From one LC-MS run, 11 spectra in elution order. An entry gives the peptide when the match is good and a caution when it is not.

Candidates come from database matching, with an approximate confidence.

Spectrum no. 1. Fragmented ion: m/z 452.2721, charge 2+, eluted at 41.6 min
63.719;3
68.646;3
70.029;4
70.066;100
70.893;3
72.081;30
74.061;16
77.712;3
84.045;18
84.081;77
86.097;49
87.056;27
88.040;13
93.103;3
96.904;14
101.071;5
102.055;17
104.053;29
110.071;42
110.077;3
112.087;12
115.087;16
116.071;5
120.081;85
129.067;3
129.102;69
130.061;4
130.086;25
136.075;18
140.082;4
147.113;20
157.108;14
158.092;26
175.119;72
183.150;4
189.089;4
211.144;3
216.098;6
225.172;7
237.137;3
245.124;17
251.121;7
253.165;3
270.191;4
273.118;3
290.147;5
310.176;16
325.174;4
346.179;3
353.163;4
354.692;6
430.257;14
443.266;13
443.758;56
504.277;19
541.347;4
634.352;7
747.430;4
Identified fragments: 175.119 y1, 443.758 p-17^2+, 86.097 immonium L/I, 158.092 y1-17, 245.124 y2-17, 74.061 immonium T, 157.108 y1-18, 443.266 p-18^2+, 112.087 immonium R-17, 634.352 y6, 747.430 y7, 541.347 b5, 270.191 b2, 253.165 b2-17
Proposed peptide: RITGLTSR
Reliability: 70%

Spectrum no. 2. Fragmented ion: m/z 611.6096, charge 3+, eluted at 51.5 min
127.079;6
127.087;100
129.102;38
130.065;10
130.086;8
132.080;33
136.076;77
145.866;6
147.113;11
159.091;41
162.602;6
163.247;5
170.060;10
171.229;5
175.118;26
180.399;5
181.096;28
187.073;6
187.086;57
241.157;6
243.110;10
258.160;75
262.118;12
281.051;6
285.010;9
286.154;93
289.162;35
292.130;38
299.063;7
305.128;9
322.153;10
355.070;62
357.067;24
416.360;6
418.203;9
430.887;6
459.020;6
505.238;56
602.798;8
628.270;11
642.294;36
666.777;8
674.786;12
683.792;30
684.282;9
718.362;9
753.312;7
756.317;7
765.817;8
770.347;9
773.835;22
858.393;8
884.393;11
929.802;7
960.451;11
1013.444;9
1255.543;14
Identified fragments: no ion series assigned
Proposed peptide: not identified

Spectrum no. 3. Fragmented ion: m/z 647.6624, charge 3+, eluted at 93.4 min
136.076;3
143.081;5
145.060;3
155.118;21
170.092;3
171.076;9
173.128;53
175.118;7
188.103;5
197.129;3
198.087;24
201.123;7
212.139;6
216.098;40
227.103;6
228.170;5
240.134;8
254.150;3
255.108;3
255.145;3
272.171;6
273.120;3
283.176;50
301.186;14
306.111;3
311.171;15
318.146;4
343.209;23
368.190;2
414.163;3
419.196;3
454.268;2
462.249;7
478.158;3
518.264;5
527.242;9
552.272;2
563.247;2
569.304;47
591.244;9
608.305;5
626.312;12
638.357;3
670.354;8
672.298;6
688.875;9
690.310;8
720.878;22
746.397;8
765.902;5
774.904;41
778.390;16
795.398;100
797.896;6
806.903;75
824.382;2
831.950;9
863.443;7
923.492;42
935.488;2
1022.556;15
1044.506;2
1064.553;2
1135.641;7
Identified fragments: no ion series assigned
Proposed peptide: no reliable match

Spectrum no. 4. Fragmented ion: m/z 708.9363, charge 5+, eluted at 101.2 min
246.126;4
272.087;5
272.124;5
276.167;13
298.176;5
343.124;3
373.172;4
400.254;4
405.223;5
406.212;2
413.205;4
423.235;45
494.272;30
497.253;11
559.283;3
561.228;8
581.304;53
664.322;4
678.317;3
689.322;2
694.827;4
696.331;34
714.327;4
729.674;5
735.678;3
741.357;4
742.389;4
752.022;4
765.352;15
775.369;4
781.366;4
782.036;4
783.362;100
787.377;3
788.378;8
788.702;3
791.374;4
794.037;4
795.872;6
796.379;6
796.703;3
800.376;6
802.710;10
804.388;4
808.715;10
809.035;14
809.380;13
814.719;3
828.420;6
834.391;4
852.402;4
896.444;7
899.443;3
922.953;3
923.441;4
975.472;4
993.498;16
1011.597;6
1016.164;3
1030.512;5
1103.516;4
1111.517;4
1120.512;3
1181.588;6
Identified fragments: 783.362 y7, 581.304 y5, 423.235 y3, 696.331 y6, 494.272 y4, 993.498 y9, 765.352 y7-18, 276.167 y2, 497.253 y9^2+, 561.228 int(PYQGD), 896.444 y8, 1181.588 y11, 405.223 y3-18, 298.176 int(PIS), 664.322 int(PQMGHL), 413.205 int(PISD), 678.317 y6-18, 922.953 y17^2+, 406.212 y3-17
Proposed peptide: (+42.01)-TTSTSNQM(+15.99)VKPYQGDPQMGHLSTPISDSAFTR
Reliability: 45%
Lower-ranked matches: TTSTSNQM(+15.99)VK(+42.01)PYQGDPQMGHLSTPISDSAFTR - 40%; (+42.01)-TTSTSNQMVKPYQGDPQM(+15.99)GHLSTPISDSAFTR - 5%
Too few site-determining ions to place the modification firmly.

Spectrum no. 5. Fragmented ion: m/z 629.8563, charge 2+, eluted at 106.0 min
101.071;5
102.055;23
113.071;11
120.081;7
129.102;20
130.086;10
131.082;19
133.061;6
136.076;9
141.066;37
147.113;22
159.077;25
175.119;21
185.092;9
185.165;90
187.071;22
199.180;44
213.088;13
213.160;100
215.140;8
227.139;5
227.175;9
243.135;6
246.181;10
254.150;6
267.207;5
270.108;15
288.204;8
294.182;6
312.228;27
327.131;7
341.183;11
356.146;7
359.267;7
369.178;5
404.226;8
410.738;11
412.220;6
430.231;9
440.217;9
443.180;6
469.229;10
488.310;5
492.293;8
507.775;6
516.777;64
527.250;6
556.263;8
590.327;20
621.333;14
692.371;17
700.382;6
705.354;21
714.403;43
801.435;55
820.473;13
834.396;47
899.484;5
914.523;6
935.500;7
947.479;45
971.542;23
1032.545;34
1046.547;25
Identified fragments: 213.160 b2, 185.165 a2, 834.396 y7, 947.479 y8, 312.228 b3, 1046.547 y9, 102.055 immonium E, 705.354 y6, 175.119 y1, 590.327 y5, 404.226 y3, 101.071 immonium Q
Proposed peptide: VLVIEDSVTQR
Reliability: 95%

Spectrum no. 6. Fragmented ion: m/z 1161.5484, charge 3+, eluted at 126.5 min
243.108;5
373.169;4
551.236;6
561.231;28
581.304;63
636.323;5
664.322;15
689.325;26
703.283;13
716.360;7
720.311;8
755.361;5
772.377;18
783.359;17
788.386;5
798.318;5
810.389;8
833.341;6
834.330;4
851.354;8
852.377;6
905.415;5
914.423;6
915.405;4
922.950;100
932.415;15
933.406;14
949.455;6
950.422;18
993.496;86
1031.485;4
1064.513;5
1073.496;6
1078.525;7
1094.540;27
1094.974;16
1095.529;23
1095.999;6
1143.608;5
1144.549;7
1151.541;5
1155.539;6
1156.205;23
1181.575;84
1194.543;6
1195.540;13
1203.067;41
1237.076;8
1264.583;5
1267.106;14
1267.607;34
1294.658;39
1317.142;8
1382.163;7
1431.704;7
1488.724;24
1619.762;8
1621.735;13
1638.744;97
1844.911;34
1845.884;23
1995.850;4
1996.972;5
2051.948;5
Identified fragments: 922.950 y17^2+, 1638.744 b15, 993.496 y9, 1181.575 y11, 581.304 y5, 1203.067 y22^2+, 1294.658 y12, 1267.607 y23^2+ isotope, 1844.911 y17, 561.231 int(PYQGD), 1094.540 y10, 1488.724 y14, 950.422 b9, 783.359 y7, 1094.974 b20^2+, 664.322 int(PQMGHL), 932.415 b17^2+, 1267.106 y23^2+, 933.406 b9-17, 703.283 b7-17, 1621.735 b15-17, 810.389 y15^2+, 720.311 b7, 1619.762 y15, 851.354 b8, 1237.076 b23-17^2+, 1382.163 y25^2+, 1431.704 y13, 716.360 y13^2+, 1078.525 b10, 914.423 y17-17^2+, 833.341 b8-18, 551.236 int(PQMGH), 1155.539 p-18^3+, 1194.543 y22-17^2+, 2051.948 b19, 1064.513 y20-17^2+, 1151.541 b21^2+, 243.108 int(NQ), 834.330 b8-17, 373.169 b4-18
Proposed peptide: TTSTSNQMVKPYQGDPQMGHLSTPISDSAFTR
Reliability: 90%

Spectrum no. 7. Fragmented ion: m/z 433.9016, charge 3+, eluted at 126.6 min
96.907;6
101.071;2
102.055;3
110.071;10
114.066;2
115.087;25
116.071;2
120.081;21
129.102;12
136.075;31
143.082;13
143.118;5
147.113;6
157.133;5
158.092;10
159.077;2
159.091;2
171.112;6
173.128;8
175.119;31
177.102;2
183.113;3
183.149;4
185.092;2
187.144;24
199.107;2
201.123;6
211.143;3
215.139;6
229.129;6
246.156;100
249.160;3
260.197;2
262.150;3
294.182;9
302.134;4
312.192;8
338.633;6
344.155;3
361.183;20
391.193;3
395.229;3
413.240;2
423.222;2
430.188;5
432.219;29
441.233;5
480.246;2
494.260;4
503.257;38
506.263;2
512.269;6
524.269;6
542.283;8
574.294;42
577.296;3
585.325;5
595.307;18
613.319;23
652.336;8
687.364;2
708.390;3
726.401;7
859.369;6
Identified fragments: no ion series assigned
Proposed peptide: no confident match

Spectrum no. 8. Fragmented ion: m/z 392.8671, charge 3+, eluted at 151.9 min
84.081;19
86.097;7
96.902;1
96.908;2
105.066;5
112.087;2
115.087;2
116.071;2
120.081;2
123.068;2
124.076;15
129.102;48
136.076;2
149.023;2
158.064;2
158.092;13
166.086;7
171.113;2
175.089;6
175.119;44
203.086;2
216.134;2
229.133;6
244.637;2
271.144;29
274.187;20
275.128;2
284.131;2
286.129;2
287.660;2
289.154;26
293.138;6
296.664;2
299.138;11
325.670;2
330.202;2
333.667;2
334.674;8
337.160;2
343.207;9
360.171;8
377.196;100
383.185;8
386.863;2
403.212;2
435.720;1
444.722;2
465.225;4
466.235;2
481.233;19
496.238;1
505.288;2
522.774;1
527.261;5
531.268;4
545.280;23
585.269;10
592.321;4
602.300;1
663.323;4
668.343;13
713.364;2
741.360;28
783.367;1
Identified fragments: no ion series assigned
Proposed peptide: no peptide assigned

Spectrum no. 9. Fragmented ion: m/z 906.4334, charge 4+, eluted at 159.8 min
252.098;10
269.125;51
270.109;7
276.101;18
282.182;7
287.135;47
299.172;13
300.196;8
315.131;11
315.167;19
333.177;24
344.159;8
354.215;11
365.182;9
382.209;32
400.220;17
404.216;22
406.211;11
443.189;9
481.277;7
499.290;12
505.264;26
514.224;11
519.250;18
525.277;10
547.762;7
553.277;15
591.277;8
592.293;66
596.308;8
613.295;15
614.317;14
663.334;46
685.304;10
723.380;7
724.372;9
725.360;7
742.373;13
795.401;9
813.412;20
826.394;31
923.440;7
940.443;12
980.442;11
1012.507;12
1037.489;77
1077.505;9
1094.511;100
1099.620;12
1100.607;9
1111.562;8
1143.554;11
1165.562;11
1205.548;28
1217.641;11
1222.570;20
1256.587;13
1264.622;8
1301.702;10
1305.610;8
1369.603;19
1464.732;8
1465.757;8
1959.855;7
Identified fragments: 1094.511 y11, 1037.489 y10, 592.293 y6, 269.125 int(GPN), 663.334 y7, 826.394 y8, 1205.548 y12-17, 505.264 y5, 333.177 y3, 404.216 y4, 1222.570 y12, 315.167 y3-18, 519.250 y10^2+, 553.277 int(YNKF), 1256.587 b23-17^2+, 299.172 int(QAV), 940.443 y9, 1012.507 b19-17^2+, 315.131 int(DGAA), 406.211 int(YNK), 591.277 int(PYTTQ), 547.762 y11^2+
Proposed peptide: SQSLVDGAAQAVYNKFPYTTQMQGPNYASTAEGK
Reliability: 90%

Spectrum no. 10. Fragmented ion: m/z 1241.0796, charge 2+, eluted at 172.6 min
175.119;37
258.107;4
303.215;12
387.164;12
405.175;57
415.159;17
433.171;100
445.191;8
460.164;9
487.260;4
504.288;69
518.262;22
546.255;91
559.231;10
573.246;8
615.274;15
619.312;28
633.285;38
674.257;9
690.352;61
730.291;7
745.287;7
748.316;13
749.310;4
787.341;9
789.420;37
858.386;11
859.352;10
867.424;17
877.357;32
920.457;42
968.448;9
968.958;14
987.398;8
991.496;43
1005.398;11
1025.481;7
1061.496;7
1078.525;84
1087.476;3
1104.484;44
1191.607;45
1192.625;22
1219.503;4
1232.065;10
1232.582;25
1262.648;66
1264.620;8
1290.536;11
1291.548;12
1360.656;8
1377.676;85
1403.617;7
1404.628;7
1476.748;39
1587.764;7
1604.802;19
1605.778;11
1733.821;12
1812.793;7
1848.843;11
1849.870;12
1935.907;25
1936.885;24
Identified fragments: no ion series assigned
Proposed peptide: unidentified

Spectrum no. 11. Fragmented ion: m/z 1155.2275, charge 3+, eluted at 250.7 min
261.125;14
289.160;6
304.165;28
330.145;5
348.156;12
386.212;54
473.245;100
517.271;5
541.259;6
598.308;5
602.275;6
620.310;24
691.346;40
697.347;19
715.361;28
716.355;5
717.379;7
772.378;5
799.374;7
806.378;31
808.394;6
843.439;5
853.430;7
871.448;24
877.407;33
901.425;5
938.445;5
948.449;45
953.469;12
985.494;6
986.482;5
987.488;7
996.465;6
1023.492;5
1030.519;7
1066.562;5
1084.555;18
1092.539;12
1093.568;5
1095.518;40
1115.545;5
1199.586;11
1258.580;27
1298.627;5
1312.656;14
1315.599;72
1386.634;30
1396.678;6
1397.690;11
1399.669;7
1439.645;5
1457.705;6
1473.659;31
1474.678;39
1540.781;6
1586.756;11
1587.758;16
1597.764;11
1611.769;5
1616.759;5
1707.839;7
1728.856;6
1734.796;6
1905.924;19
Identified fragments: no ion series assigned
Proposed peptide: no peptide assigned

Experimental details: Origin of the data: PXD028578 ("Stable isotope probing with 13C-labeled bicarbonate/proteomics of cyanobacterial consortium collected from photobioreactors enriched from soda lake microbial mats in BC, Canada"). For digestion, trypsin was used. Acquisition details: instrument Q Exactive, fragmentation HCD.